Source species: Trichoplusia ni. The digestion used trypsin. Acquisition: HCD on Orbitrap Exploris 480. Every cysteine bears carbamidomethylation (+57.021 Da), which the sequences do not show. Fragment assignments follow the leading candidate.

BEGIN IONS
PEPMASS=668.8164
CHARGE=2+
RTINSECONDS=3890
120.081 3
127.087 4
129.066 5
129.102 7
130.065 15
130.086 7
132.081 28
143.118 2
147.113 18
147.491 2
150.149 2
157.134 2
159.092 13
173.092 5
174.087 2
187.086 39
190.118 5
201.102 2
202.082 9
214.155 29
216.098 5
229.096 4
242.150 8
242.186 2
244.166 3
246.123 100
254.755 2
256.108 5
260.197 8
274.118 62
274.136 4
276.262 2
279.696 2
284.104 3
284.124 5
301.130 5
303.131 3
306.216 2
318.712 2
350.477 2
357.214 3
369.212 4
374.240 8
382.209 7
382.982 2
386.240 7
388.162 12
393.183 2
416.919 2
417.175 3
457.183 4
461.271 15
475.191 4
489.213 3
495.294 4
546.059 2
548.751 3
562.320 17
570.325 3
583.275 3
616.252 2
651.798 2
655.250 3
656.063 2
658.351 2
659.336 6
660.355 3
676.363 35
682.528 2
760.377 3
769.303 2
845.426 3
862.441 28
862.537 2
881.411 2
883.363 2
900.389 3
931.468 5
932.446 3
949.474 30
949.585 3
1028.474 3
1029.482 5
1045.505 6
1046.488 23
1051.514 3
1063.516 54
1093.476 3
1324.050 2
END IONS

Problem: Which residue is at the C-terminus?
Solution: Lysine [K].

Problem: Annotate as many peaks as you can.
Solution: 147.11: y1+ +K, 260.20: y2+ +L, 374.24: y3+ +N, 461.27: y4+ +S, 562.32: y5+ +T, 676.36: y6+ +N, 862.44: y7+ +W, 949.47: y8+ +S, 1063.52: y9+ +N, 274.12: b2+ +SW, 388.16: b3+ +N, 475.19: b4+ +S, 129.10: y1-H2O+, 130.09: y1-NH3+, 242.19: y2-H2O+, 357.21: y3-NH3+, 658.35: y6-H2O+, 659.34: y6-NH3+, 931.47: y8-H2O+, 932.45: y8-NH3+, 1045.51: y9-H2O+, 1046.49: y9-NH3+, 256.11: b2-H2O+, 457.18: b4-H2O+, 246.12: a2+, 174.09: int. NS-CO, 202.08: int. NS, 216.10: int. NT, 301.13: int. WN, 303.13: int. NTS, 417.18: int. NTSN, 159.09: Imm-W

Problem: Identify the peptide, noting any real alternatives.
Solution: SWNSWNTSNLK
ID confidence: almost certain
Competing matches: n/a